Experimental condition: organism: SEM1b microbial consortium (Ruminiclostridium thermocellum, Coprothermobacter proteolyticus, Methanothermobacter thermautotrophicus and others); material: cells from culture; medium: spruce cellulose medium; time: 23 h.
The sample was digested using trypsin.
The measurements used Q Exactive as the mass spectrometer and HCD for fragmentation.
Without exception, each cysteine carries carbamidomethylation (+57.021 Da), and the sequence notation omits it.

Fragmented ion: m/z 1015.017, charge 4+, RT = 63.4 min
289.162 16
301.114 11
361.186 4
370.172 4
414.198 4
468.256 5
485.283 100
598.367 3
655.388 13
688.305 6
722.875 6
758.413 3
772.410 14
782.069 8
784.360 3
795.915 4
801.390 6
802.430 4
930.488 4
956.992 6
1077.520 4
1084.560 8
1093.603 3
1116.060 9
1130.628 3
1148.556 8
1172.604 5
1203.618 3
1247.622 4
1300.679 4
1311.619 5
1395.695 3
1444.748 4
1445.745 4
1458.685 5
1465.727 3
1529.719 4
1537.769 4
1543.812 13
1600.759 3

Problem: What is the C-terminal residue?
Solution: The residue is arginine (R).

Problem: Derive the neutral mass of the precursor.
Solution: The neutral mass is 4056.039 Da, from (m/z − 1.00728) × 4.

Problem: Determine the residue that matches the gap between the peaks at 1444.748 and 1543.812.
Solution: The residue matching the gap of 99.064 is valine (V), residue mass 99.068.

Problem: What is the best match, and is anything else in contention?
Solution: NGEIKEGDKINFVVPTGNFGNILAAFYAM[Oxidation]QM[Oxidation]GLPVNR
How sure: 99%

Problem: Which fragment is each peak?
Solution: y2 at 289.16, b3 at 301.11, internal-NFV at 361.19, internal-PTGN at 370.17, b4 at 414.20, y4-NH3 at 468.26, y4 at 485.28, y5 at 598.37, y6 at 655.39, b13++ at 722.88, b14++ at 772.41, b22+++ at 782.07, y7 at 802.43, y8 at 930.49, b18++ at 956.99, y9 at 1077.52, b10 at 1084.56, b21++ at 1116.06, y10 at 1148.56, b22++ at 1172.60, y11-CH4SO at 1247.62, y11 at 1311.62, b13 at 1444.75, b13 13C at 1445.75, y12 at 1458.69, y13-CH4SO at 1465.73, y13 at 1529.72, b14 at 1543.81, y14 at 1600.76

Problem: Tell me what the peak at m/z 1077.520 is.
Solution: Identity of m/z 1077.520: y9 - the last 9 residues (MQMGLPVNR), charge 1+.

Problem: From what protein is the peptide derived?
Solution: Threonine synthase (Cthe_1381, A3DF84, Acetivibrio thermocellus), residues 252 to 288.